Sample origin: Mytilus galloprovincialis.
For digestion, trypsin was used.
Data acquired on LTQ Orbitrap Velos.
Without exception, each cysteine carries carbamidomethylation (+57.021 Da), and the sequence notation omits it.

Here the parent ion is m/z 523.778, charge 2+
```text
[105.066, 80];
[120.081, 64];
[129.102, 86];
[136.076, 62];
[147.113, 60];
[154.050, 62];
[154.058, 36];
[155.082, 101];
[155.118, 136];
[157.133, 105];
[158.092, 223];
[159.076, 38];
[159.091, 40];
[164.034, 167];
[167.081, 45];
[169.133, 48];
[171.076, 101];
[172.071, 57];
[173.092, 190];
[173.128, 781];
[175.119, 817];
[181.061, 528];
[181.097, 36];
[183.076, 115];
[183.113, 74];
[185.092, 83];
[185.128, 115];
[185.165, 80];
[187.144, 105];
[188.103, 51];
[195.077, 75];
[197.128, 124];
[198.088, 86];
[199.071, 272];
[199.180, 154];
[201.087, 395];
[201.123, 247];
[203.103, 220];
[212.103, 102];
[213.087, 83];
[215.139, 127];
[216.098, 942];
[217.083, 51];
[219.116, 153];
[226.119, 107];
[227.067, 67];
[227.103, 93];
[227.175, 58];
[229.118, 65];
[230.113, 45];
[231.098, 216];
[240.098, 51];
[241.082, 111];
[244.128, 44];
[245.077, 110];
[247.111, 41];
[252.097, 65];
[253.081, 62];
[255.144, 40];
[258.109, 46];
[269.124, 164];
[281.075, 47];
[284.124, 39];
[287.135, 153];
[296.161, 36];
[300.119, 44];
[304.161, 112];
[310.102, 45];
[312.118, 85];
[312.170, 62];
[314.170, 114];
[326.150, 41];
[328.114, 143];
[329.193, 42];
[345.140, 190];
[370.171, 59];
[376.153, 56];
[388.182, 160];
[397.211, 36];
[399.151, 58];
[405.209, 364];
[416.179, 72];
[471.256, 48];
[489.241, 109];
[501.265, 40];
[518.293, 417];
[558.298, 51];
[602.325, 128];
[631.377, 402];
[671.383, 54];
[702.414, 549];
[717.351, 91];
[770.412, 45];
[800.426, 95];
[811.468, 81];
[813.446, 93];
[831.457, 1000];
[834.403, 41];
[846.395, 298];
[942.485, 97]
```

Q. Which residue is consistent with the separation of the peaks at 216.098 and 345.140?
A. Here the gap is 129.042, a match for glutamate (E) with its residue mass of 129.043.

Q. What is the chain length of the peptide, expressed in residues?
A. A total of 9 residues.

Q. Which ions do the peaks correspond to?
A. y1 +R 175.119, y2 +E 304.161, y3 +T 405.209, y4 +I 518.293, y5 +L 631.377, y6 +A 702.414, y7 +E 831.457, b2 +SQ 216.098, b3 +E 345.140, b4 +A 416.179, y1-NH3 158.092, y2-NH3 287.135, y3-NH3 388.182, y4-NH3 501.265, y7-H2O 813.446, y8-NH3 942.485, y8-H2O++ 471.256, b2-H2O 198.088, b2-NH3 199.071, b3-NH3 328.114, b4-NH3 399.151, a2 188.103, int AL-CO 157.133, int EA-CO 173.092, int EA-H2O 183.076, int AL 185.128, int IT-CO 187.144, int IT-H2O 197.128, int LI-CO 199.180, int EA 201.087, int TE-CO 203.103, int TE-H2O 213.087, int IT 215.139, int LI 227.175, int QE-CO 230.113, int TE 231.098, int QE-H2O 240.098, int QE 258.109, int EAL-H2O 296.161, int EAL 314.170

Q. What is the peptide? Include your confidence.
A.
#1 SQEALITER (prob. 99%)

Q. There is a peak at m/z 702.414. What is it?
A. At m/z 702.414: y6, corresponding to the last 6 residues (ALITER), charge 1+.

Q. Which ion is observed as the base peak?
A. The ion at m/z 831.457 is y7, corresponding to the last 7 residues (EALITER), charge 1+.

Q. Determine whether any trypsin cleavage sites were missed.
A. No missed cleavages.